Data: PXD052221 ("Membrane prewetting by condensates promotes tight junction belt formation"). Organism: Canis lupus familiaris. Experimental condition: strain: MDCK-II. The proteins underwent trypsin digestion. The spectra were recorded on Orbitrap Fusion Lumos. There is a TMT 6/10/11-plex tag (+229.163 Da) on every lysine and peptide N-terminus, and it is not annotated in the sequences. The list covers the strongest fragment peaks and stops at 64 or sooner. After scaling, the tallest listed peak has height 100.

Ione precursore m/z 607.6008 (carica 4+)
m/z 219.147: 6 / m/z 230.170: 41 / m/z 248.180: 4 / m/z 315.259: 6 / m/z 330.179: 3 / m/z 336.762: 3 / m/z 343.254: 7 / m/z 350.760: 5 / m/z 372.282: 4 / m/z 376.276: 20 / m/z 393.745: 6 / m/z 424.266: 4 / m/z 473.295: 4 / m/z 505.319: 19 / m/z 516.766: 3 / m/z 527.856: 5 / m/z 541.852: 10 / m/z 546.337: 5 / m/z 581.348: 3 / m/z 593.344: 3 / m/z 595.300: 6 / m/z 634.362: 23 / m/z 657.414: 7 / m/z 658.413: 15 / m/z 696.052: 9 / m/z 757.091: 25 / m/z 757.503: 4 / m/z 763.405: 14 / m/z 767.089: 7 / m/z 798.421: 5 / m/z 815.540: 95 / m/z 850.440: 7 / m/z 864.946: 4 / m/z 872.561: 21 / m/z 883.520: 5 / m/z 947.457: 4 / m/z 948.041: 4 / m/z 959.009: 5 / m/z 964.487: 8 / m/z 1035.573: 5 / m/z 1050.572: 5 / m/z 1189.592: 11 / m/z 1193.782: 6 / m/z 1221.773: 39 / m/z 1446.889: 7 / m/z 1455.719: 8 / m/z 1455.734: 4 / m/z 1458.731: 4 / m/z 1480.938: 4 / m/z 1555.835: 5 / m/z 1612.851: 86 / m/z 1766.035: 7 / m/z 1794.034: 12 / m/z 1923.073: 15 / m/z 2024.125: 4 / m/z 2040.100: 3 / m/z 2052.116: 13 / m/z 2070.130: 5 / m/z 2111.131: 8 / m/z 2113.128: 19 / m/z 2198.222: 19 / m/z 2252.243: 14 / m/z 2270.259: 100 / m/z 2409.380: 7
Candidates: {"LKDGPLRPQNSEEEK": "confident, 99%"}
Modifications: only the fixed ones
Molecular formula: C97[13C]12H182N25[15N]3O33
Monoisotopic mass: 2426.3738 Da
Mass error: +0.1 ppm
Share of listed intensity explained: 59%
Backbone bonds with an ion: 12 of 14
Measured neutral mass: 2426.374 Da
Order not fixed by the main ion series: P5-L6, P8-Q9
Interpreted peaks:
ion	m/z
intact tag	230.170
a1	315.259
b1	343.254
b2²⁺	350.760
y1	376.276
internal GPLR	424.266
internal KD	473.295
y2	505.319
b6²⁺	541.852
y8²⁺	595.300
y3	634.362
y4	763.405
y12-NH3²⁺	798.421
b3	815.540
y5	850.440
b4	872.561
y6-NH3	947.457
y6	964.487
y8	1189.592
b7-NH3	1221.773
b9-NH3	1446.889
y11	1555.835
y12	1612.851
a12	1766.035
b12	1794.034
b13	1923.073
a14	2024.125
b14	2052.116